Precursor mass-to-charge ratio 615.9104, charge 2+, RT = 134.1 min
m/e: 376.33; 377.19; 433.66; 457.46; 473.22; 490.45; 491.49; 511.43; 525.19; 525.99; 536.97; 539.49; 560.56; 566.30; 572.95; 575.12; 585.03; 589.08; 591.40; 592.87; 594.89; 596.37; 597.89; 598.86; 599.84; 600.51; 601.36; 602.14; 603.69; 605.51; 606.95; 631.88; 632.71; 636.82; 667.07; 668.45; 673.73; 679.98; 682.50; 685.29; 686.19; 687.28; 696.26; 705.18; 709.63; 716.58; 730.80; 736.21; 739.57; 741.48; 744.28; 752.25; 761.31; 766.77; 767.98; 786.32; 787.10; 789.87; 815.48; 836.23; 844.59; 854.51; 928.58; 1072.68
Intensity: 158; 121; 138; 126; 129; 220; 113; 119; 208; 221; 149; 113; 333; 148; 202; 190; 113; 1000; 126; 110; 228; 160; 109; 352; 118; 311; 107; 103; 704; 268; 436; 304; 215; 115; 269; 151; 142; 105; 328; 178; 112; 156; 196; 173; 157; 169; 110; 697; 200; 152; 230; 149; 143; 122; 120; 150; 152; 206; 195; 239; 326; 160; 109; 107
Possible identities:
* [TMT6plex]-FLLLVLQR, highly likely, 90%
Mass error: -0.0 ppm
Cleavages seen: 4 of 7
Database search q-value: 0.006
Protein match: E3 ubiquitin-protein ligase UBR1 (UBR1, Q8IWV7)
Location: 707-714
Species: Homo sapiens
Neutral mass: 1229.806 Da
Order not fixed by the main ion series: V5-R8
Labelled peaks:
490.45	b2
603.69	b3
606.95	precursor-H2O(2+)
716.58	b4
741.48	y6
854.51	y7

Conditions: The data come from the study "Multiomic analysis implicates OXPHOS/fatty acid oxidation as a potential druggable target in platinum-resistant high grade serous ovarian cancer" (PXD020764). Taxonomy: Homo sapiens. Sample details: material: cells; health: high grade serous ovarian cancer; extract: acetyl-lysine peptide enrichment (acetylome); multiplexed conditions: cell line pairs (platinum-sensitive and resistant), carboplatin 8 h, 24 h or vehicle, plus bridge channel. The protease used was trypsin. Fragmentation was carried out by CID, with Orbitrap Fusion as the instrument. Fragment tolerance: 0.5 m/z.